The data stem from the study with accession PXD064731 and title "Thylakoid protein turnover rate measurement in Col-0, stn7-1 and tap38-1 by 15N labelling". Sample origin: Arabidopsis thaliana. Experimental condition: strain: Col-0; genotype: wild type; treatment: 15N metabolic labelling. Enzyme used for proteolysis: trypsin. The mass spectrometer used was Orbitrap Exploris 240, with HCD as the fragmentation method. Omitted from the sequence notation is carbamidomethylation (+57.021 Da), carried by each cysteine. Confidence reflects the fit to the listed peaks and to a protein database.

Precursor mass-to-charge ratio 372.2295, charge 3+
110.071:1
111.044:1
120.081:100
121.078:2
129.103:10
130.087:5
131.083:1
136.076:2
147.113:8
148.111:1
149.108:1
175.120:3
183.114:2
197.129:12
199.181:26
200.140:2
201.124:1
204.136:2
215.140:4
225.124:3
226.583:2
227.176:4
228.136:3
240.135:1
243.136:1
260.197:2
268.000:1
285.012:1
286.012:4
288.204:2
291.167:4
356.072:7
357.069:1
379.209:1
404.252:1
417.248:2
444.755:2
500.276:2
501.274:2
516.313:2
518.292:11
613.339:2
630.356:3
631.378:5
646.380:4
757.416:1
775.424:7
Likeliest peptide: LLIEKEELK (almost certain)
Modified residues: none | Calculated mass: 1113.6645 Da | Precursor mass error: +1.9 ppm | Matched intensity: 31% | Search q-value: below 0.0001 | Precursor neutral mass: 1113.667 Da
Assigned peaks: 199.181 -> a2 | 518.292 -> y4 | 129.103 -> y1-18 | 147.113 -> y1 | 775.424 -> y6 | 130.087 -> y1-17 | 227.176 -> b2 | 646.380 -> y5 | 260.197 -> y2 | 444.755 -> y7^2+ | 500.276 -> y4-18 | 379.209 -> y6-18^2+ | 757.416 -> y6-18